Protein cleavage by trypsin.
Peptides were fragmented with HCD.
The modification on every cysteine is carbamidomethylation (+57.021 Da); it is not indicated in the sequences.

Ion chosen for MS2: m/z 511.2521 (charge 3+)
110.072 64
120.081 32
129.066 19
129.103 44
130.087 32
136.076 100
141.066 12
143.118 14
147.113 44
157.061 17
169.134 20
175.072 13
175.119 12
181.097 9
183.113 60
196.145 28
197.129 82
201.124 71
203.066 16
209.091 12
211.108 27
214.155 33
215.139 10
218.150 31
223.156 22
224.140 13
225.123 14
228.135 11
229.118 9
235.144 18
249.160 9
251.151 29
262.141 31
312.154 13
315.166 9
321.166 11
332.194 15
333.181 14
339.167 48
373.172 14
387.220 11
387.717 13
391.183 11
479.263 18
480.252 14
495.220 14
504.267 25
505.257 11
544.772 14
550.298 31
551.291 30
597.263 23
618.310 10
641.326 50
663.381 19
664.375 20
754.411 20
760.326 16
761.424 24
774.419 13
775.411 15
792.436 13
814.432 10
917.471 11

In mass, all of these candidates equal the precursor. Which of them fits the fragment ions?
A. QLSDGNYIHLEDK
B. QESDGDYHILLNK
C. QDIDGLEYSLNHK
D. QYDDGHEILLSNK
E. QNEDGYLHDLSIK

Candidate A. Matched ions (b and y): 9 for A, 1 for B, 1 for C, 1 for D and 1 for E.

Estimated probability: 0.99
Matched peaks: y1 (147.113), y2 (262.141), y3 (391.183), y4 (504.267), y5 (641.326), y5++ (321.166), y6 (754.411), y7 (917.471), y9++ (544.772), y1-H2O (129.103), y1-NH3 (130.087), y3-H2O (373.172), b2-H2O (224.140), b2-NH3 (225.123), b3-NH3 (312.154), b6-H2O (597.263), b7-H2O (760.326), a2 (214.155), int(HLED) (495.220), Imm-H (110.072), Imm-Y (136.076)